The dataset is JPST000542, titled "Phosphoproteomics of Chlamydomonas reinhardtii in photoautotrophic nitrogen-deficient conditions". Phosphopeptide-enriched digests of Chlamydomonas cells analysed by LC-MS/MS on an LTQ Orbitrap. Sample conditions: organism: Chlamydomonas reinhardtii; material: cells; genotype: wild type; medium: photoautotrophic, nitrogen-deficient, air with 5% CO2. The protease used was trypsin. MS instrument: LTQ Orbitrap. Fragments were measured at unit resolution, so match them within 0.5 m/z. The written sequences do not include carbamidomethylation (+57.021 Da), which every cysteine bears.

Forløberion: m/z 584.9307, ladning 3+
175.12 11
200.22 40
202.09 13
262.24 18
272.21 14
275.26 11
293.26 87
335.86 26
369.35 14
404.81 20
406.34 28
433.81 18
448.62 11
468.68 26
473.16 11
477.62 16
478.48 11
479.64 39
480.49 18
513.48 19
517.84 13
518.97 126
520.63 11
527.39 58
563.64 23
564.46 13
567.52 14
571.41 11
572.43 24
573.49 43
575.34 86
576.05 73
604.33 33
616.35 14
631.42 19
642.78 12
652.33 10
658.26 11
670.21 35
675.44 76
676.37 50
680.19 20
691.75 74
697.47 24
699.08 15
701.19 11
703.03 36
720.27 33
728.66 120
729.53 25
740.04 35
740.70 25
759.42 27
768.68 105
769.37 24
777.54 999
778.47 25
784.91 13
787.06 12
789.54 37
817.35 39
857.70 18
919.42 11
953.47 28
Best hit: AQPPPLANM(+15.99)FS(+79.97)PSSGR
Conf.: 90%
Modified residues: oxidation on M9 and phosphorylation on S11
Precursor mass error: +0.0 ppm
Explained intensity: 56%
Cleavages seen: 7 of 15
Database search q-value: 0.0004
Measured neutral mass: 1751.770 Da
Peaks accounted for:
175.12 11 = unassigned
200.22 40 = b2
202.09 13 = unassigned
262.24 18 = unassigned
272.21 14 = unassigned
275.26 11 = unassigned
293.26 87 = unassigned
335.86 26 = y6++
369.35 14 = unassigned
404.81 20 = unassigned
406.34 28 = y4
433.81 18 = unassigned
448.62 11 = unassigned
468.68 26 = unassigned
473.16 11 = unassigned
477.62 16 = unassigned
478.48 11 = unassigned
479.64 39 = unassigned
480.49 18 = unassigned
513.48 19 = unassigned
517.84 13 = unassigned
518.97 126 = unassigned
520.63 11 = unassigned
527.39 58 = unassigned
563.64 23 = unassigned
564.46 13 = unassigned
567.52 14 = unassigned
571.41 11 = unassigned
572.43 24 = y6-H3PO4
573.49 43 = unassigned
575.34 86 = y10++
576.05 73 = unassigned
604.33 33 = b6
616.35 14 = unassigned
631.42 19 = unassigned
642.78 12 = unassigned
652.33 10 = unassigned
658.26 11 = unassigned
670.21 35 = y6
675.44 76 = b7
676.37 50 = unassigned
680.19 20 = unassigned
691.75 74 = unassigned
697.47 24 = unassigned
699.08 15 = unassigned
701.19 11 = unassigned
703.03 36 = unassigned
720.27 33 = unassigned
728.66 120 = y14-H3PO4++ or y13++
729.53 25 = unassigned
740.04 35 = unassigned
740.70 25 = unassigned
759.42 27 = unassigned
768.68 105 = y14-H2O++
769.37 24 = unassigned
777.54 999 = y14++
778.47 25 = unassigned
784.91 13 = unassigned
787.06 12 = unassigned
789.54 37 = b8
817.35 39 = y7
857.70 18 = unassigned
919.42 11 = unassigned
953.47 28 = unassigned